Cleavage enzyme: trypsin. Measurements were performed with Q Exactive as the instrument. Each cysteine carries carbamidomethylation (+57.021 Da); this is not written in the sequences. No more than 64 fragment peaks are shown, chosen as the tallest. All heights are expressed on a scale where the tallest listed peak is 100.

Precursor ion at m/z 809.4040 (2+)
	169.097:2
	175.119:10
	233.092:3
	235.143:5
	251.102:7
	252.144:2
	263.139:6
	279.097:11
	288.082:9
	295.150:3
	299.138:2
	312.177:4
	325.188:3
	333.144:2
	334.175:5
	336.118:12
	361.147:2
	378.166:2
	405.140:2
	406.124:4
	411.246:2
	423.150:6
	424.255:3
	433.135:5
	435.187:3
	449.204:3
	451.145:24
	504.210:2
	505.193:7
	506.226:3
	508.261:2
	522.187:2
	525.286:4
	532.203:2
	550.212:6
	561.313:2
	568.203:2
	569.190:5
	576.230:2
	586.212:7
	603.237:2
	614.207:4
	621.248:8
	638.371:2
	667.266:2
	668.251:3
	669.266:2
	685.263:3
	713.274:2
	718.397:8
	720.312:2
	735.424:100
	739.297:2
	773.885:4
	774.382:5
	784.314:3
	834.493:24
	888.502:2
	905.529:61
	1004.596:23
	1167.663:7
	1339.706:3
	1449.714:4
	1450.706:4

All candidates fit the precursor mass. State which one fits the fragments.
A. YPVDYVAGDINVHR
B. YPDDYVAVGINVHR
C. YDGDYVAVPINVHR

Option: C; peptide: YDGDYVAVPINVHR. Matched b and y ions: 5 for A, 5 for B and 17 for C.

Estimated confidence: high, 99%
Assignments: y1 175.119, y2 312.177, y3 411.246, y4 525.286, y5 638.371, y6 735.424, y7 834.493, y8 905.529, y9 1004.596, y10 1167.663, y12 1339.706, b2 279.097, b3 336.118, b4 451.145, b5 614.207, b6 713.274, b7 784.314, y2-17 295.150, y4-17 508.261, y6-17 718.397, y8-17 888.502, b4-18 433.135, a2 251.102, a4 423.150, a5 586.212, internal YV-28 235.143, internal YV 263.139, internal DGD 288.082, internal PIN 325.188, internal YVA 334.175, internal DYV 378.166, internal VPIN 424.255, internal GDYV 435.187, internal DYVA 449.204, internal PINVH 561.313